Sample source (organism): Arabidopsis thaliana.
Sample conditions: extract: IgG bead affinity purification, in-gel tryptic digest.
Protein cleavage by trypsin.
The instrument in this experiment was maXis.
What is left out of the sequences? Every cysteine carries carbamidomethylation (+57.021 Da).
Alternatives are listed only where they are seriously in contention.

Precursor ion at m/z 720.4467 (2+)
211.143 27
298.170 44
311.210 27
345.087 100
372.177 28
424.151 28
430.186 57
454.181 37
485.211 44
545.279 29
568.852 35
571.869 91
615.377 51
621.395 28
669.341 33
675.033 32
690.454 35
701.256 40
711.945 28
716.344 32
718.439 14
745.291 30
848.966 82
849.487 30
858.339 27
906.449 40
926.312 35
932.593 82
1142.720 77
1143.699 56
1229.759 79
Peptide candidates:
1) PLSPILEGFIILK, 90%
Monoisotopic mass: 1438.8799 Da | Matched intensity: 36% | Cleavages seen: 5 of 12 | Organism: Arabidopsis thaliana | Specificity: one end was not made by the enzyme | Order taken from the database: P1-L2, P4-I5, G8-K13
Fragment assignments:
571.869: y10^2
932.593: y8
1229.759: y11
1142.720: y10
615.377: y11^2
690.454: y6
711.945: precursor-17^2
621.395: b6
211.143: b2